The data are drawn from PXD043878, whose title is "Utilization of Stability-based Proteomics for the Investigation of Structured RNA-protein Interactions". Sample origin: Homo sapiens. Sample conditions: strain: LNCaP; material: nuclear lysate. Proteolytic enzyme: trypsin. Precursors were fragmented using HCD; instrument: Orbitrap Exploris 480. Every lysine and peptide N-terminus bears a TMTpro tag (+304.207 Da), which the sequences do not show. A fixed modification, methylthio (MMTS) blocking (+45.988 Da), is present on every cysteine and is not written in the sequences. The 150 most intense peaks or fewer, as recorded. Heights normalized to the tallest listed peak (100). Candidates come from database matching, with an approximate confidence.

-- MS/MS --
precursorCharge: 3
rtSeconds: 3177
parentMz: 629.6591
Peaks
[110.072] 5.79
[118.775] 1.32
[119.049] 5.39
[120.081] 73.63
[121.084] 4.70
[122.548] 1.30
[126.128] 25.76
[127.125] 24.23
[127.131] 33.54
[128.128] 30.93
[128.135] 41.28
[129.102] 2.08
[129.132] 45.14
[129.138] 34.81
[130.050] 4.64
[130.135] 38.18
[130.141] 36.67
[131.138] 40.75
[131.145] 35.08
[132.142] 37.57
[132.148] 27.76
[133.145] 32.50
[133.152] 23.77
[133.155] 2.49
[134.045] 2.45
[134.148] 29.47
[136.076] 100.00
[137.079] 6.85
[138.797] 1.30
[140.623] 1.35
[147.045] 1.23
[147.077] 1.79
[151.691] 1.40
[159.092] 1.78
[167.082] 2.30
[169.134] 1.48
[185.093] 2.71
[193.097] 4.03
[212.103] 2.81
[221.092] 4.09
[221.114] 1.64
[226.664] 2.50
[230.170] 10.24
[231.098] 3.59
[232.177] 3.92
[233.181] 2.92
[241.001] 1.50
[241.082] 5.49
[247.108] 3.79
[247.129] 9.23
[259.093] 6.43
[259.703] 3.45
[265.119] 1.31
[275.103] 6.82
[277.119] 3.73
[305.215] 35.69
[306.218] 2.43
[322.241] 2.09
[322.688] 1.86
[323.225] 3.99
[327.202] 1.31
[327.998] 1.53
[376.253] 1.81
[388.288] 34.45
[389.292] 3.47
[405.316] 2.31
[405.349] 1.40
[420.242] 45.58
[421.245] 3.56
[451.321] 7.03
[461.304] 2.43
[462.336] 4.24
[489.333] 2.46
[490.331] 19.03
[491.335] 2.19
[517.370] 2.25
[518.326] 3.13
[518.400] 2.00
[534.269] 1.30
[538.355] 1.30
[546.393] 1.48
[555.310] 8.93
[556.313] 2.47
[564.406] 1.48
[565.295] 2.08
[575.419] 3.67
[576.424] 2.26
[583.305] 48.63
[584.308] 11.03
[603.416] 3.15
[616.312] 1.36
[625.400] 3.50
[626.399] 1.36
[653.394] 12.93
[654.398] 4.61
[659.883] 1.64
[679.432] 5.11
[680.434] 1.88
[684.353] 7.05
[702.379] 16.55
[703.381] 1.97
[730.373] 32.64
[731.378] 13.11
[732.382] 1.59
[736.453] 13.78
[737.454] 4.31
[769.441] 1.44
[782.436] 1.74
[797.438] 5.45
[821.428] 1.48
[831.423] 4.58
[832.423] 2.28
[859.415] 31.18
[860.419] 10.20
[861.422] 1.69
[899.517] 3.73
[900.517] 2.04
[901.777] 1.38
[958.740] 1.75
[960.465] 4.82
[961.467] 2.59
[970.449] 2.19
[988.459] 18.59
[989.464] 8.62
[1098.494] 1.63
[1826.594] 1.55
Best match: DYFEEYGKID - 99%
Elemental formula: C75[13C]14H129N13[15N]4O27; Share of listed intensity explained: 86%; Backbone bonds with an ion: 8 of 9; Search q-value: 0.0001; Organism: Homo sapiens; Observed mass: 1885.955 Da; Order not shown by the fragments: I9-D10
Assignments: 120.08 = imm F, 121.08 = imm F isotope, 126.13 = reporter, 127.13 = reporter, 127.13 = reporter, 128.13 = reporter, 128.14 = reporter, 129.13 = reporter, 129.14 = reporter, 130.14 = reporter, 130.14 = reporter, 131.14 = reporter, 131.15 = reporter, 132.14 = reporter, 132.15 = reporter, 133.15 = reporter, 133.15 = reporter, 133.16 = reporter, 134.15 = reporter, 136.08 = imm Y, 137.08 = imm Y isotope, 193.10 = internal-YG-CO, 221.09 = internal-YG, 231.10 = internal-EE-CO, 241.08 = internal-EE-H2O, 247.13 = y2+, 259.09 = internal-EE, 277.12 = internal-FE, 305.22 = cleaved tag, 306.22 = cleaved tag isotope, 420.24 = b1+, 421.25 = b1+ isotope, 462.34 = internal-GK-CO, 490.33 = internal-GK, 491.34 = internal-GK isotope, 518.40 = internal-KI-CO, 546.39 = internal-KI, 555.31 = a2+, 556.31 = a2+ isotope, 565.30 = b2-H2O+, 583.31 = b2+, 584.31 = b2+ isotope, 603.42 = internal-GKI, 653.39 = internal-YGK, 654.40 = internal-YGK isotope, 679.43 = y3+, 680.43 = y3+ isotope, 702.38 = a3+, 703.38 = a3+ isotope, 730.37 = b3+, 731.38 = b3+ isotope, 732.38 = b3+ 2nd isotope, 736.45 = y4+, 737.45 = y4+ isotope, 782.44 = internal-EYGK, 831.42 = a4+, 832.42 = a4+ isotope, 859.42 = b4+, 860.42 = b4+ isotope, 861.42 = b4+ 2nd isotope, 899.52 = y5+, 900.52 = y5+ isotope, 960.47 = a5+, 961.47 = a5+ isotope, 970.45 = b5-H2O+, 988.46 = b5+, 989.46 = b5+ isotope